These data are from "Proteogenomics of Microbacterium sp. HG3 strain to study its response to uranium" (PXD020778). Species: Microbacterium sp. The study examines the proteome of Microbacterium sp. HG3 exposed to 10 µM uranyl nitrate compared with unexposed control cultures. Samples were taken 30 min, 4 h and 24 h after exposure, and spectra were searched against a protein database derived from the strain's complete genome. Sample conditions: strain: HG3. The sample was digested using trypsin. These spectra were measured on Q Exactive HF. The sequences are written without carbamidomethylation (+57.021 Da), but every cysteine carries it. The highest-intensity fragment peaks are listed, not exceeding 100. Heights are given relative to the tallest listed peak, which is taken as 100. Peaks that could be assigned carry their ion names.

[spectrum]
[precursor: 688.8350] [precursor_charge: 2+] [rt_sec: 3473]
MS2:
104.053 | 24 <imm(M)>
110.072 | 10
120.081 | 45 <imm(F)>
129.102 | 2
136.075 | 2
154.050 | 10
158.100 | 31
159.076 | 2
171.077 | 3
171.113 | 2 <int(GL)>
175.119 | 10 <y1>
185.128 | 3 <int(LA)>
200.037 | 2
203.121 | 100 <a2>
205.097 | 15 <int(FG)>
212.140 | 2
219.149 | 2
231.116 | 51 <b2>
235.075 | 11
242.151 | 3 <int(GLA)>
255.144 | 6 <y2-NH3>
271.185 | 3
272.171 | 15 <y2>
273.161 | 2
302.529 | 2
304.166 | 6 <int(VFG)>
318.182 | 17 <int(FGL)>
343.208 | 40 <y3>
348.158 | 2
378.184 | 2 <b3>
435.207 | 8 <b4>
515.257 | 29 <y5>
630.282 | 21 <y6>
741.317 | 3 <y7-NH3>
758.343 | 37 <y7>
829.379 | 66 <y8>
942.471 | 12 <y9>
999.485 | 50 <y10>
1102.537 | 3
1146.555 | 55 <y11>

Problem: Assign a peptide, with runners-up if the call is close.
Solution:
#1 MVFGLAQDGDAPR (99%)

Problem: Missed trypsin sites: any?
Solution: The peptide contains none.

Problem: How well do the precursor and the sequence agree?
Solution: The error is 0.0 ppm relative to the theoretical m/z of 688.8350.

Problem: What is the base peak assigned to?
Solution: That's a2 at m/z 203.121, in other words the first 2 residues (MV), charge 1+, minus CO.

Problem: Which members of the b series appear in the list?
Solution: b2, b3 and b4.